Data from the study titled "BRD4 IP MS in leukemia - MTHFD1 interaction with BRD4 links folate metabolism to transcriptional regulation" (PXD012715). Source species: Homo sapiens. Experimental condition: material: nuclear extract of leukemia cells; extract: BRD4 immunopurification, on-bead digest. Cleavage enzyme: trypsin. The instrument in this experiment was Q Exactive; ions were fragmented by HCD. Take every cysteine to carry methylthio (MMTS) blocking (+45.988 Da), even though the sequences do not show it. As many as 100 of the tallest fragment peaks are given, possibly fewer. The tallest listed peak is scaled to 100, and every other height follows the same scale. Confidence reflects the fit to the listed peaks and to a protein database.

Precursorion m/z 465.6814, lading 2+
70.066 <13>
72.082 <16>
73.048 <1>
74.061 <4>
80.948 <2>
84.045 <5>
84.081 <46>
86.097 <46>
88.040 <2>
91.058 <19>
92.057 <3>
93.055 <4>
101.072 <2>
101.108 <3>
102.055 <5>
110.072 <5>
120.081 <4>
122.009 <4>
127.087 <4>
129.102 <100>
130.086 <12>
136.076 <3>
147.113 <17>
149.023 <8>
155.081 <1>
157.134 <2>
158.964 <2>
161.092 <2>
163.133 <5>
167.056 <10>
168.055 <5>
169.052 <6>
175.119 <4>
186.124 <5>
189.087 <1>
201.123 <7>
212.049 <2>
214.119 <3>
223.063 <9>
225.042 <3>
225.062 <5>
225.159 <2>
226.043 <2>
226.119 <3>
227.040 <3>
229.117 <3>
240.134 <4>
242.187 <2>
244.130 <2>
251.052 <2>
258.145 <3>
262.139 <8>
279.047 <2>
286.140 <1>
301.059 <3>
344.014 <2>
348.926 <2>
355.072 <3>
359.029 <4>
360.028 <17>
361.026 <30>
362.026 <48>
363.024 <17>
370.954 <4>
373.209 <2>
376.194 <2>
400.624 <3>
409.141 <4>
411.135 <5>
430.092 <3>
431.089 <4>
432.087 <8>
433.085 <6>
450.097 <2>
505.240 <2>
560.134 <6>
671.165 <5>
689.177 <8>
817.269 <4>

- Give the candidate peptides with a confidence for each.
    LKECCDK, very high

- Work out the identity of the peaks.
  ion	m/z
imm(E-H2O)	84.045
imm(K-NH3)	84.081
imm(L/I)	86.097
imm(D)	88.040
imm(K)	101.108
imm(E)	102.055
y1-H2O	129.102
y1-NH3	130.086
y1	147.113
b2-NH3	225.159
b2	242.187
y2-H2O	244.130
y2	262.139
y6-NH3++	400.624
y6++	409.141
y3	411.135
y4	560.134
y5-H2O	671.165
y5	689.177
y6	817.269